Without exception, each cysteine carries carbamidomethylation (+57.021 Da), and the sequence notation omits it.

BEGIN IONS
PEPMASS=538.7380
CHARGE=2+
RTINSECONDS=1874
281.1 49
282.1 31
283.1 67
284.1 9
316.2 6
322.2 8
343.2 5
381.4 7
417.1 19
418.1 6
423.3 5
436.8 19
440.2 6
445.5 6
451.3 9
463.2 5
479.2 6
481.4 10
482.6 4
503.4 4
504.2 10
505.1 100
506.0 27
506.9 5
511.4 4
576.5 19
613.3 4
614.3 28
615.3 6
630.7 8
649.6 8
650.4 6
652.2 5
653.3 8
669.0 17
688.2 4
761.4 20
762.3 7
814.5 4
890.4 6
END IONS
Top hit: DAEFYEHR(+10.01)
Match probability: 99%
Other candidates: none close
Intensity explained: 23% | Cleavages seen: 6 of 7 | Protein: Bifunctional 3'-phosphoadenosine 5'-phosphosulfate synthase 2 (PAPSS2, O95340) | Position in protein: 330-337 | Protein's organism: Homo sapiens | Stretches of unproven order: H7-R8
Fragment ions:
ion	m/z
b3	316.2
y2	322.2
y5++	381.4
y6-H2O++	436.8
y3	451.3
b4	463.2
y7++	481.4
y4	614.3
y4 iso1	615.3
y5	761.4
y5 iso1	762.3
y6	890.4

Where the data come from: The sample originates from Homo sapiens. SILAC-labelled (light/medium/heavy) RPE-1 cells lysed in NP40 buffer; GFP nanotrap immunoisolation; pooled beads eluted in LDS buffer; SDS-PAGE separation; LC-MS/MS on LTQ Orbitrap Velos. Experimental condition: strain: RPE-1; material: cell lysate; extract: GFP nanotrap immunoprecipitation; silac channels: GFP (light), GFP-SNX3 (medium), GFP-SNX12 (heavy). Proteolysis: trypsin. Run on LTQ Orbitrap Velos, fragmented with CID. Fragments were measured at unit resolution, so match them within 0.5 m/z.